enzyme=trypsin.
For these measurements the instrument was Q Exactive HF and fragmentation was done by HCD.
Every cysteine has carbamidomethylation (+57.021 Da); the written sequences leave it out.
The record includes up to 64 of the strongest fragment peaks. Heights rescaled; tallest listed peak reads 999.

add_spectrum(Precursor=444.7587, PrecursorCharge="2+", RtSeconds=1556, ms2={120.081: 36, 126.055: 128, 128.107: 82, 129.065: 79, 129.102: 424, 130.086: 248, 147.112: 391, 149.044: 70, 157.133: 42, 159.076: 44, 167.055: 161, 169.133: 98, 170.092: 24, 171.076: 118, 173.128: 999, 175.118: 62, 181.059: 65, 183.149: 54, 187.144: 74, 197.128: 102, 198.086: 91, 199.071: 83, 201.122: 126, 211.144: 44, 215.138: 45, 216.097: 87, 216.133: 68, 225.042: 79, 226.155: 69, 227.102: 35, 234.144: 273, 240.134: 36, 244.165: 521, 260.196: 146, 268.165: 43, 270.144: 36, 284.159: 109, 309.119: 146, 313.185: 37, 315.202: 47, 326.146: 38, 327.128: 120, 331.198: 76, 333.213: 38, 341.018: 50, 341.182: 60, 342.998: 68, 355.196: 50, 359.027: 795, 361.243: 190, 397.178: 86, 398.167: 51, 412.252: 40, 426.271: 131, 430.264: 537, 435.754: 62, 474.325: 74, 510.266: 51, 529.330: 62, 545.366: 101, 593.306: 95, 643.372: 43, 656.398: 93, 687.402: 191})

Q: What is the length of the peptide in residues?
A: Its length is 8 residues.

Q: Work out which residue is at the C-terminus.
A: Lysine [K].

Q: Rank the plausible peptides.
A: QSQALTLK 99%

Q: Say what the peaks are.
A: y1-H2O (129.102) | y1 (147.112) | y1-NH3 (130.086) | y3 (361.243) | y2 (260.196) | b3-NH3 (327.128) | y5 (545.366) | y6-NH3 (656.398) | b2-H2O (198.086) | b2 (216.097) | b4-H2O (397.178) | b2-NH3 (199.071) | y4 (474.325) | p-H2O 2+ (435.754) | b5-H2O (510.266) | b4-NH3 (398.167) | b3-H2O (326.146) | int(QAL) (313.185)

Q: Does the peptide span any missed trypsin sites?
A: No site was missed.

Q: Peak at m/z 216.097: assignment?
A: The ion at m/z 216.097 is b2, corresponding to the first 2 residues (QS), charge 1+.